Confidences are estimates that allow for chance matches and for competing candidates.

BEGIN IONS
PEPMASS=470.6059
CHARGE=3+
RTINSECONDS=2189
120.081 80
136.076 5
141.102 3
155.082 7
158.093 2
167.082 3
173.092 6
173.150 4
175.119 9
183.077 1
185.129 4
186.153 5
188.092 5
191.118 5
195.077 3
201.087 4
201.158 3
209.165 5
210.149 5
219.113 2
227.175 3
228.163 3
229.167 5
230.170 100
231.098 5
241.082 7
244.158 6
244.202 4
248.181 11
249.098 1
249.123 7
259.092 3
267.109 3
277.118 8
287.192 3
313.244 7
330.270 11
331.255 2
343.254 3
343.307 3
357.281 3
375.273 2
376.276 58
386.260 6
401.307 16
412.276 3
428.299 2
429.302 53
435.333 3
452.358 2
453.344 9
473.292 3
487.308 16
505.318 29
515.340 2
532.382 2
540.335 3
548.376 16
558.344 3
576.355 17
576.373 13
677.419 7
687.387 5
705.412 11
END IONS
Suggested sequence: K(tmt)AFEEAEK(tmt)
Est. probability: 90%
Not ruled out: none found
PTMs: a TMT 6/10/11-plex tag on K1 and a TMT 6/10/11-plex tag on K8; Formula: C58[13C]8H106N12[15N]2O19; Neutral mass: 1408.796 Da
Peaks accounted for: 120.081 -> imm F, 173.092 -> int EA-CO, 183.077 -> int EA-H2O, 191.118 -> int AF-CO, 201.087 -> int EA, 219.113 -> int AF, 230.170 -> whole tag, 231.098 -> int EE-CO, 241.082 -> int EE-H2O, 244.158 -> y2-H2O 2+, 249.123 -> int FE-CO, 259.092 -> int EE, 277.118 -> int FE, 330.270 -> a1, 376.276 -> y1, 401.307 -> a2, 412.276 -> b2-NH3, 429.302 -> b2, 487.308 -> y2-H2O, 505.318 -> y2, 548.376 -> a3, 558.344 -> y3-H2O, 576.355 -> y3, 576.373 -> b3, 677.419 -> a4, 687.387 -> y4-H2O, 705.412 -> b4

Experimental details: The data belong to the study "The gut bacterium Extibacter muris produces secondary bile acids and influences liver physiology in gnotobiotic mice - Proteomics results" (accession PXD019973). Sample from Mus musculus. Recorded for this sample: material: liver. Digest: trypsin. Measurements were performed with Q Exactive HF as the instrument.